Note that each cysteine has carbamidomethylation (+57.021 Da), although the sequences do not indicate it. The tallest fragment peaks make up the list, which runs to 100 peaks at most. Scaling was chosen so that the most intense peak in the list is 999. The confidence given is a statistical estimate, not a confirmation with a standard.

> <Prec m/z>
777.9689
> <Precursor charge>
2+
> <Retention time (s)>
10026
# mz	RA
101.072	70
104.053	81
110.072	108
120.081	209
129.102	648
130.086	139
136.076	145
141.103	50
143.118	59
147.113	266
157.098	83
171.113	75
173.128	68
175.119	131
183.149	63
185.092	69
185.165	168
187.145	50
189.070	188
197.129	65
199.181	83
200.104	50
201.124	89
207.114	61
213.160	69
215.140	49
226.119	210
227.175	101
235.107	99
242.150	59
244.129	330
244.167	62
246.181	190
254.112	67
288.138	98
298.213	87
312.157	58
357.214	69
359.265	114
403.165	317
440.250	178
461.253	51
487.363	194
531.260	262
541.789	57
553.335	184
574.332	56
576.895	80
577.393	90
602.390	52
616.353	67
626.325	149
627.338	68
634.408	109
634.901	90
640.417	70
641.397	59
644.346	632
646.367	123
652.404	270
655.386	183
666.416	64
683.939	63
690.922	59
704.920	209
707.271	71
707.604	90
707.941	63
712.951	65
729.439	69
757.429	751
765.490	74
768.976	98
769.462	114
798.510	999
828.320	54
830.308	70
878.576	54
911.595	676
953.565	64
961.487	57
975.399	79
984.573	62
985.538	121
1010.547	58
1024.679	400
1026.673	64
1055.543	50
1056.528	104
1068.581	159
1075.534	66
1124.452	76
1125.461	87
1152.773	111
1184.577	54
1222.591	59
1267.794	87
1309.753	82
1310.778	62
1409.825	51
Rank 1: MGVDKIIPVDKLVK, probability 99%
Modified residues: none
Matched intensity: 67%
Bond coverage: 11 of 13
Protein match: Microtubule-associated protein RP/EB family member 1 (MAPRE1, Q15691)
Residues: 85-98
Order taken from the database: M1-G2, P8-V9
Ion assignments: 104.05 immonium M; 129.10 y1-H2O; 130.09 y1-NH3; 147.11 y1; 157.10 internal GV; 185.17 internal LV-CO; 189.07 b2; 197.13 internal PV; 199.18 internal II-CO; 213.16 internal LV; 227.18 internal II; 244.13 internal DK; 246.18 y2; 288.14 b3; 312.16 internal PVD; 357.21 internal DKI; 359.27 y3; 403.17 b4; 440.25 internal PVDK; 487.36 y4; 531.26 b5; 553.34 internal PVDKL; 576.90 y10^2; 577.39 y10^2 M+1; 602.39 y5; 616.35 a6; 634.41 y11^2; 644.35 b6; 652.40 internal PVDKLV; 655.39 b12^2; 683.94 y12^2; 704.92 b13^2; 729.44 a7; 757.43 b7; 769.46 precursor-NH3^2; 798.51 y7; 911.60 y8; 1024.68 y9; 1068.58 b10; 1152.77 y10; 1267.79 y11; 1309.75 b12

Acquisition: Sample source (organism): Homo sapiens. Fragmentation type: HCD.